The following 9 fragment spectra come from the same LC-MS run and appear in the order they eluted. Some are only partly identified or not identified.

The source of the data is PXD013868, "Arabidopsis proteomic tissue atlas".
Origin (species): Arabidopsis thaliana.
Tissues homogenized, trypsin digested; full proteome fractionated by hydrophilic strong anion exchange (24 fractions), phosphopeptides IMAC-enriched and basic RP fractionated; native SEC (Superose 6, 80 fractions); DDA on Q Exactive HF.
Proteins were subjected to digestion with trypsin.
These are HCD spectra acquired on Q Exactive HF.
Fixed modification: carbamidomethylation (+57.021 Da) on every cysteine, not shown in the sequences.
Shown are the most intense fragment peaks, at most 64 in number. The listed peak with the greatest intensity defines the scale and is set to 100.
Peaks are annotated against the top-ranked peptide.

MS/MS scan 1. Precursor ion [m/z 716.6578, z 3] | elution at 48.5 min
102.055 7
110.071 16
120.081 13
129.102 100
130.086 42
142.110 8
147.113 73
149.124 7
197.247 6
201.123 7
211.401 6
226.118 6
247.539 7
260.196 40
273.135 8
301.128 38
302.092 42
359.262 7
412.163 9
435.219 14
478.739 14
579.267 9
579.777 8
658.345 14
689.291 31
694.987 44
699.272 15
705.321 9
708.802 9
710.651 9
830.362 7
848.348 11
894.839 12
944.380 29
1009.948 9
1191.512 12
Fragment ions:
y1	147.113
y2	260.196
y3	359.262
y7++	435.219
y8++	478.739
y17++	1009.948
b7	848.348
b10	1191.512
b15++	894.839
b16++	944.380
y1-H2O	129.102
y1-NH3	130.086
b2-NH3	226.118
b7-H2O	830.362
parent-CH4SO+++	694.987
parent-NH3+++	710.651
immonium E	102.055
immonium H	110.071
Plausible peptides:
- KNQNSM(ox)ELDDSHDEEVLK isolated at M+1 | 0.90

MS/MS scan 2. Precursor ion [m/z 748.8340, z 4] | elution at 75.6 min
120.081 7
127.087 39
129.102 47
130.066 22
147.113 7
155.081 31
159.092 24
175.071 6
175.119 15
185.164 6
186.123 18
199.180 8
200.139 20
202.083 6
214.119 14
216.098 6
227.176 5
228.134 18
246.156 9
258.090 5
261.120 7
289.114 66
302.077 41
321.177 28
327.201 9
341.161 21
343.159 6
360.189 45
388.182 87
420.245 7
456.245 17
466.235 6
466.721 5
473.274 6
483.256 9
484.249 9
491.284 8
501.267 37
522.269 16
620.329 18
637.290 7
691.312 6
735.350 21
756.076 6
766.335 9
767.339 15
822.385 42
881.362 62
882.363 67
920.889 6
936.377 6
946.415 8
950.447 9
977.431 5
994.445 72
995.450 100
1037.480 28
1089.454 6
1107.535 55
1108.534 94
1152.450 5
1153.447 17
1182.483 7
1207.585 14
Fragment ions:
y1	147.113
y3	321.177
y4	420.245
y5	491.284
y6	620.329
y7	735.350
y8	822.385
y9	950.447
y10	1037.480
b2	155.081
b3	341.161
b10	1182.483
b15++	920.889
b16++	977.431
y1-H2O	129.102
y5-H2O	473.274
y9-H2O++	466.721
a2	127.087
immonium W	159.092
Plausible peptides:
- GPWMEDSHELKPCWSISQSDEAVSSK isolated at M+2 | 0.90

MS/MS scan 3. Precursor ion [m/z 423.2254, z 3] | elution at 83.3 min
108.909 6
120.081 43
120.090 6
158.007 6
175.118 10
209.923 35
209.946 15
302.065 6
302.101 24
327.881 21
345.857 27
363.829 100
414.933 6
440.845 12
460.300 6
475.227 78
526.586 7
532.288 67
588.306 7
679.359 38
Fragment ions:
y1	175.118
y4	475.227
y5	588.306
b4	532.288
b5	679.359
immonium F	120.081
Plausible peptides:
- RLFDFLGNER isolated at M+1 | 0.90

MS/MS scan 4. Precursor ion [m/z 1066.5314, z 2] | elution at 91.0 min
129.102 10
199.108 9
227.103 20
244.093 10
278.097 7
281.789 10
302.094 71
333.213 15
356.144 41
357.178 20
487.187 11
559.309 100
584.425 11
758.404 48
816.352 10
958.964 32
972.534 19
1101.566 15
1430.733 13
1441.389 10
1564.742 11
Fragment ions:
y3	333.213
y5	559.309
y7	758.404
y9	972.534
y10	1101.566
y13	1430.733
y17++	958.964
y1-H2O	129.102
internal-TP	199.108
internal-PE	227.103
internal-PEE	356.144
internal-PEEM	487.187
Plausible peptides:
- LTPEEMSELETIAQPESVK isolated at M+1 | 0.90

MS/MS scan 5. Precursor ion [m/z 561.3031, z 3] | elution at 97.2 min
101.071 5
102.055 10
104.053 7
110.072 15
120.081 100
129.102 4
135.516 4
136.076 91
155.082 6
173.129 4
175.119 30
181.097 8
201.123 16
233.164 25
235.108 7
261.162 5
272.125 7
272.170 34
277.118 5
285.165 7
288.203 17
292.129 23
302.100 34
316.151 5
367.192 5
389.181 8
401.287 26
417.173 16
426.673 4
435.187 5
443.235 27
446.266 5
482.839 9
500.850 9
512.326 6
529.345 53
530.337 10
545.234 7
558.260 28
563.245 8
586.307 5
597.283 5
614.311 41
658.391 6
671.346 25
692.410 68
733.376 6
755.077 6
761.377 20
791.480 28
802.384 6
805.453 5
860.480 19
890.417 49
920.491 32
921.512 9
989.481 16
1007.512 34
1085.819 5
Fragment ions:
y1	175.119
y2	288.203
y3	401.287
y4	529.345
y5	692.410
y6	791.480
b2	285.165
b5	614.311
b6	761.377
b7	890.417
b8	989.481
y4-NH3	512.326
b5-NH3	597.283
a1	101.071
internal-FE	277.118
internal-YQ	292.129
immonium E	102.055
immonium M	104.053
immonium F	120.081
immonium Y	136.076
Plausible peptides:
- QRPTMFEVYQLLR isolated at M+1 | 0.99

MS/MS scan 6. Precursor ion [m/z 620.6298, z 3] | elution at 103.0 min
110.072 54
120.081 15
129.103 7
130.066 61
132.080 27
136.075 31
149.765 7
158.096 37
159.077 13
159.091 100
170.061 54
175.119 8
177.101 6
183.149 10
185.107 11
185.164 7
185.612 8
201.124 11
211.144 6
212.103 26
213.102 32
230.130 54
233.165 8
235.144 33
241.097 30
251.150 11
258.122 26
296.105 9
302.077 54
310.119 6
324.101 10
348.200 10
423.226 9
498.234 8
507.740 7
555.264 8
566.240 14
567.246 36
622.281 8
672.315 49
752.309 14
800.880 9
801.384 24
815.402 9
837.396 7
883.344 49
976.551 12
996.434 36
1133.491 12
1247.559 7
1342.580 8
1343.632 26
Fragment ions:
y1	175.119
y4	566.240
y6	752.309
y7	883.344
y8	996.434
y9	1133.491
y9++	567.246
y11	1343.632
y11++	672.315
y14++	800.880
b2	258.122
a2	230.130
internal-AS	159.077
internal-PI-CO	183.149
internal-PI	211.144
internal-IH	251.150
internal-PIH	348.200
immonium H	110.072
immonium W	159.091
y14++ isotope	801.384
Plausible peptides:
- WASAVPIHLMADMMER isolated at M+2 | 0.90

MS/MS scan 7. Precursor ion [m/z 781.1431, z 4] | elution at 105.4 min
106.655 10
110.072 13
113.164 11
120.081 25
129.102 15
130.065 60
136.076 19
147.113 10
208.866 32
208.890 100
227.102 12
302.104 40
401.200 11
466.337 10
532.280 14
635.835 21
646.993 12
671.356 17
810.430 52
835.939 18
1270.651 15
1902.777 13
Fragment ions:
y1	147.113
y7	810.430
y11	1270.651
y11++	635.835
y12++	671.356
y15++	835.939
y1-H2O	129.102
internal-TLDA	401.200
immonium H	110.072
immonium Y	136.076
Plausible peptides:
- GHETATADTGPWLITLDAPSYLPVMQHAK isolated at M+1 | 0.60

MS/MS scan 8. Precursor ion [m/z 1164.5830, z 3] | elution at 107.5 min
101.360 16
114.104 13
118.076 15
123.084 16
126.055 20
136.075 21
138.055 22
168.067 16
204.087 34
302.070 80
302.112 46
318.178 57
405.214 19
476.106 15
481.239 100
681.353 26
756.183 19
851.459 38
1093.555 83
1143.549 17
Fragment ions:
y3	318.178
y4	481.239
y6	681.353
y8	851.459
y10	1093.555
b3	405.214
immonium Y	136.075
Plausible peptides:
- YLQQLVM(ox)ESLGKEFDLDGNTVNQGLTVYGNK isolated at M+2 | 0.55

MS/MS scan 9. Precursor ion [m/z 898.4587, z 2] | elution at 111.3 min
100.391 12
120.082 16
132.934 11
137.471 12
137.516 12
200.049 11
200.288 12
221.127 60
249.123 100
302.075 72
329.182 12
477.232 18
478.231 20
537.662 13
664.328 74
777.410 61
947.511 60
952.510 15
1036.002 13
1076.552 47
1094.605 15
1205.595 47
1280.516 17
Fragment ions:
y6	664.328
y7	777.410
y9	947.511
y10	1076.552
y11	1205.595
b2	249.123
b4	477.232
a2	221.127
immonium F	120.082
Plausible peptides:
- TFIDLEEGLLSVESSR isolated at M+1 | 0.99